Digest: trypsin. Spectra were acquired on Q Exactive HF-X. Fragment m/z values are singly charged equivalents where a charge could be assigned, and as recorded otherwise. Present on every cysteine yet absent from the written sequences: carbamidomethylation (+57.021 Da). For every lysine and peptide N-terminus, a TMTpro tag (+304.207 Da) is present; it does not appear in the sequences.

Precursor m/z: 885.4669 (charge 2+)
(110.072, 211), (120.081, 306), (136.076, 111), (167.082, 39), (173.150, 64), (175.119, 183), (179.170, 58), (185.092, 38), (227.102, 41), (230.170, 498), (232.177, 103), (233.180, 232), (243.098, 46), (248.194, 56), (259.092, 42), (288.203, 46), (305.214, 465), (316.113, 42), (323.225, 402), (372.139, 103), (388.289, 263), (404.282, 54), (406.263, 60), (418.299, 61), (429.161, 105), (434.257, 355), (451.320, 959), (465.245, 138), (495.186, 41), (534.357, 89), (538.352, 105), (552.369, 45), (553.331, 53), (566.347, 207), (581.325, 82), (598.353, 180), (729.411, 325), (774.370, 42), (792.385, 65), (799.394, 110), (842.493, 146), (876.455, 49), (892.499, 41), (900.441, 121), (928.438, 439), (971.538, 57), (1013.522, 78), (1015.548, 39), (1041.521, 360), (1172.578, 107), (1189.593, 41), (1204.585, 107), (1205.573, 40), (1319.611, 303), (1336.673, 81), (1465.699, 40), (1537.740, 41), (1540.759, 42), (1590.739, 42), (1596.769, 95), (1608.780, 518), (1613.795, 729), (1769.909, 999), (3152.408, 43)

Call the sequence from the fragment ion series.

Precursor: m/z 885.4669; charge: 2+; neutral mass: 1768.919 Da.

y fragments, read from the C-terminus, starting with one water and one proton (19.018):
y1 451.320: +432.302 = K(+304.21)
y2 566.347: +115.027 = D
y3 729.411: +163.064 = Y
y4 842.493: +113.082 = L/I
y5 971.538: +129.045 = E
y ion 1336.673: +365.135 = an open gap
The last y ion falls 433.25 short of MH+, which corresponds to E with the terminal +304.21

Beginning at a proton (1.007), read the b ions from the N-terminus:
b1 434.257: +433.250 = E with the terminal +304.21
b2 581.325: +147.068 = F
b ion 799.394: +218.069 = a gap consistent with A + M(+15.99), or M + S
b ion 928.438: +129.044 = E
b ion 1041.521: +113.083 = L/I
b ion 1204.585: +163.064 = Y
b ion 1319.611: +115.026 = D
Remainder from the last b ion to MH+ minus water: 432.30 = K(+304.21)

Combined: EF{218.069}ELYDK. These steps give only the mass of each gap. L stands for leucine or isoleucine, which have the same mass.

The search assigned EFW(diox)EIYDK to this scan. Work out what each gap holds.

Gap 218.069 -> W(diox) (218.069)
Whole peptide: calculated 1768.917 Da, measured 1768.919.

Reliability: 90%
Assigned peaks: [(451.32, "y1"), (305.21, "intact tag"), (928.44, "b4"), (1041.52, "b5"), (434.26, "b1"), (729.41, "y3"), (120.08, "Imm-F"), (1319.61, "b7"), (566.35, "y2"), (842.49, "y4"), (900.44, "a4"), (136.08, "Imm-Y"), (799.39, "b3"), (1204.59, "b6"), (1172.58, "y6-NH3"), (581.33, "b2"), (1336.67, "y7"), (1013.52, "a5"), (406.26, "a1"), (971.54, "y5"), (553.33, "a2"), (876.46, "parent-H2O++"), (495.19, "int(FW(diox)E)")]